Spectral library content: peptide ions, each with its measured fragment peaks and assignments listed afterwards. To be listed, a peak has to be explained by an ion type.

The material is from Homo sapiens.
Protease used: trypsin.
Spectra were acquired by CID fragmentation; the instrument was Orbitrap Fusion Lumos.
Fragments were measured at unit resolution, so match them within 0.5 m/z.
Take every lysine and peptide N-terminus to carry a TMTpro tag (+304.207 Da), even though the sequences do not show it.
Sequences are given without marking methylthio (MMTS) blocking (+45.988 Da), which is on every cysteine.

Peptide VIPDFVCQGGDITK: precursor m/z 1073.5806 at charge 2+
1743.80 141 y13 isotope
1742.82 287 y13
1695.72 119 b13
1630.68 471 y12 isotope
1629.73 999 y12
1594.72 78 b12
1482.58 242 b11 isotope
1481.67 298 b11
1418.83 114 y10 isotope
1417.66 539 y10
1270.67 132 y9
1252.55 187 b8
1171.49 331 y8
1124.50 93 b7
1022.55 95 y7
976.53 88 b6 isotope
975.52 191 b6
947.66 96 a6
895.47 78 y6 isotope
894.46 260 y6
815.55 121 y12++
729.37 271 b4
665.39 330 y3
552.34 145 y2
518.35 94 b2 isotope
517.36 478 b2
489.18 80 a2
451.29 167 y1
404.31 586 b1
376.25 98 a1
Reliability: almost certain

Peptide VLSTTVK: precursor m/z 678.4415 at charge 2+
953.61 247 y6 isotope
952.58 999 y6
905.52 306 b6
887.52 265 b6-H2O
840.58 71 y5 isotope
839.52 571 y5
806.50 181 b5
788.55 104 b5-H2O
752.55 214 y4
705.42 210 b4
687.50 75 b4-H2O
669.43 374 precursor-H2O++
651.43 196 y3
604.34 274 b3
550.33 296 y2
517.36 561 b2
452.22 82 y1 isotope
451.31 621 y1
405.25 101 b1 isotope
404.27 763 b1
376.34 284 a1
Reliability: almost certain

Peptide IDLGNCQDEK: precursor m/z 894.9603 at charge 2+
1371.65 358 y9
1338.63 298 b9
1256.67 768 y8
1209.64 385 b8
1143.58 355 y7
886.15 999 precursor-H2O++
646.40 260 b3
580.43 360 y2
533.32 577 b2
451.30 268 y1
418.25 190 b1
Reliability: almost certain